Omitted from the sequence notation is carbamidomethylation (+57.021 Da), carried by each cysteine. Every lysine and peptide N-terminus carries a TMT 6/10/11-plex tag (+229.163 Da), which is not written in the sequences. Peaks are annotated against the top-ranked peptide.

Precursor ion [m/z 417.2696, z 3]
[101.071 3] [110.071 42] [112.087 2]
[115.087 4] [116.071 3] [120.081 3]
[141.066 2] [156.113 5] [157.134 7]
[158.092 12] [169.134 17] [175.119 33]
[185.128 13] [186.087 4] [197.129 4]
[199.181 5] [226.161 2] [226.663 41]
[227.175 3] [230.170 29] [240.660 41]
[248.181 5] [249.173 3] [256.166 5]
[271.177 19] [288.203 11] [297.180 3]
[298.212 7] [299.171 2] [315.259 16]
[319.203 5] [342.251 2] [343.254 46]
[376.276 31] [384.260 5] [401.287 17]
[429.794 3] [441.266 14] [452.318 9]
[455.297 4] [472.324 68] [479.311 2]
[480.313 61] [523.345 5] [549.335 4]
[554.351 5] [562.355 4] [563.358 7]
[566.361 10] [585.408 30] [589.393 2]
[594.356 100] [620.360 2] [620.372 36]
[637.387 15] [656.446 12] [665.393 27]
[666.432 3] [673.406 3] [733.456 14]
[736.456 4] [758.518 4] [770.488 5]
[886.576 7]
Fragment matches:
  175.119 y1 +R
  288.203 y2 +I
  401.287 y3 +L
  472.324 y4 +A
  585.408 y5 +L
  656.446 y6 +A
  770.488 y7 +N
  343.254 b1 +L
  480.313 b2 +H
  240.660 b2++
  594.356 b3 +N
  665.393 b4 +A
  158.092 y1-NH3
  271.177 y2-NH3
  384.260 y3-NH3
  455.297 y4-NH3
  315.259 a1
  452.318 a2
  566.361 a3
  157.134 int. AL-CO
  185.128 int. AL
  186.087 int. NA
  199.181 int. LI-CO
  227.175 int. LI
  256.166 int. ALA
  298.212 int. LAL
  299.171 int. NAL
  110.071 Imm-H
  112.087 Imm-R-NH3
  230.170 whole tag
Shortlist:
#1 LHNALALIR [99%]
Modifications: only the fixed ones
Molecular formula: C54[13C]4H101N16[15N]O13
Theoretical neutral mass: 1248.7869 Da
Error: +0.0 ppm
Organism: Homo sapiens
Stretches of unproven order: none

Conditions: Organism(s): Homo sapiens. The sample: material: esophageal biopsy; multiplexed: Barrett's esophagus, paired adjacent normal and non-Barrett's control biopsies. Proteins were subjected to digestion with trypsin. Tandem mass spectra were obtained on Q Exactive HF-X. Fragment m/z values are singly charged equivalents where a charge could be assigned, and as recorded otherwise.